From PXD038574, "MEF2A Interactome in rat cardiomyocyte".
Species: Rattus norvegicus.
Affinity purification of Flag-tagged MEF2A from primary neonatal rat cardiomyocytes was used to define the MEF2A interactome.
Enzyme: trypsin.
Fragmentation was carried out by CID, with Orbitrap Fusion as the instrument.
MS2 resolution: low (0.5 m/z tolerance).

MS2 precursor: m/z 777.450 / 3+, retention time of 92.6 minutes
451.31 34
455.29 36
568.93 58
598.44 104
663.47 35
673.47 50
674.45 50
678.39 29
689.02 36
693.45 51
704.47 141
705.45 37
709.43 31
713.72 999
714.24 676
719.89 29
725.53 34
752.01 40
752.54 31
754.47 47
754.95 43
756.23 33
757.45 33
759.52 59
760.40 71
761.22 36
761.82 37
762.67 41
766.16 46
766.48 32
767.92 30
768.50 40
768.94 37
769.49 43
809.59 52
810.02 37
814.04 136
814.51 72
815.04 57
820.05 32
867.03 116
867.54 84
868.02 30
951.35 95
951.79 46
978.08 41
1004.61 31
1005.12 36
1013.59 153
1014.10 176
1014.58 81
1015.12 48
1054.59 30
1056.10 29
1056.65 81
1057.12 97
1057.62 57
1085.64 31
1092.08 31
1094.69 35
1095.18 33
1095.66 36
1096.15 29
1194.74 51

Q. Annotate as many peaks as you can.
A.
451.31  y1 +K[iTRAQ8plex]
598.44  y2 +F
713.72  y3 +D
1194.74  y8
814.04  y9(2+) +K[iTRAQ8plex]
704.47  b4
867.03  b11(2+)
705.45  b4+i

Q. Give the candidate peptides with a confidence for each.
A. [iTRAQ8plex]-ANVDK[iTRAQ8plex]PGLVDDFK[iTRAQ8plex] (99%)

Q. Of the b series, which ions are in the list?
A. b4 and b11.

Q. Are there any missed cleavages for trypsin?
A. Zero.

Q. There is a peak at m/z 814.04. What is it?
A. That's y9(2+) at m/z 814.04, in other words the last 9 residues (KPGLVDDFK), charge 2+.

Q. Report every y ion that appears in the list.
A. y1, y2, y3, y8 and y9.